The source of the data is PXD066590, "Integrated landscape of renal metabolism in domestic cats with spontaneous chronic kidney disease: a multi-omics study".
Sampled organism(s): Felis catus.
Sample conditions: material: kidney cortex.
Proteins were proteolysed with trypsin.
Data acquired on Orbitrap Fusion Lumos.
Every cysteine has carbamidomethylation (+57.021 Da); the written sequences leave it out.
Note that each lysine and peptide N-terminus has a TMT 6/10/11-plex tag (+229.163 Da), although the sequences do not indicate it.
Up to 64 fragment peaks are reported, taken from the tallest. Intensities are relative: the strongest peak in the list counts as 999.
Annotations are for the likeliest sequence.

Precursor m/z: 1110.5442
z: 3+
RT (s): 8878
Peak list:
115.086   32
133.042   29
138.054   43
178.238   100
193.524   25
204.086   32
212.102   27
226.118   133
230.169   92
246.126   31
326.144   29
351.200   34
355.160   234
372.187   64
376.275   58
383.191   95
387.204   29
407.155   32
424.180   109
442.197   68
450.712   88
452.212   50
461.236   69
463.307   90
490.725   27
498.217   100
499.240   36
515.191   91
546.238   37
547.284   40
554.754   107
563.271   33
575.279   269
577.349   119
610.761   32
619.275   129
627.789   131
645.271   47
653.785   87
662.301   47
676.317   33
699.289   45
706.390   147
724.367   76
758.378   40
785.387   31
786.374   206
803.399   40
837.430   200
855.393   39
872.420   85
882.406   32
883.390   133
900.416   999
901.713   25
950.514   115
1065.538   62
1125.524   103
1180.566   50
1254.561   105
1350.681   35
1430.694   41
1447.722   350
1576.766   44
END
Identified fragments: 900.416 b6 | 1447.722 y11 | 575.279 b3 | 355.160 int. PQE | 786.374 b5 | 837.430 y5 | 706.390 y4 | 883.390 b6-NH3 | 226.118 int. PQ | 577.349 y3 | 950.514 y6 | 1254.561 b9 | 1125.524 b8 | 498.217 int. PGLDD | 383.191 int. PGLD | 230.169 cleaved tag | 515.191 int. PQEC | 463.307 y2 | 872.420 a6 | 724.367 y11^2 | 461.236 b2 | 1065.538 y7 | 376.275 y1 | 1180.566 y8 | 1576.766 y12 | 1430.694 y11-NH3 | 547.284 a3 | 758.378 a5 | 1350.681 y10 | 882.406 b6-H2O | 387.204 int. CLL | 133.042 immonium C(cam) | 326.144 int. NPN | 212.102 int. NP
Interpretation: ACNPNNPQECLLLEPGLDDIMENSK (0.99)
PTMs: only the fixed ones
Chemical formula: C134[13C]8H231N35[15N]2O48S3
Precursor error: -1.1 ppm
Intensity explained: 73%
Cleavages seen: 17 of 24
Protein: Angiotensin-converting enzyme 2 (ACE2, Q56H28)
Position in protein: 132-156
Observed mass: 3328.611 Da
Order not fixed by the main ion series: A1-C2, P4-N5, P7-Q8, C10-L13, G16-L17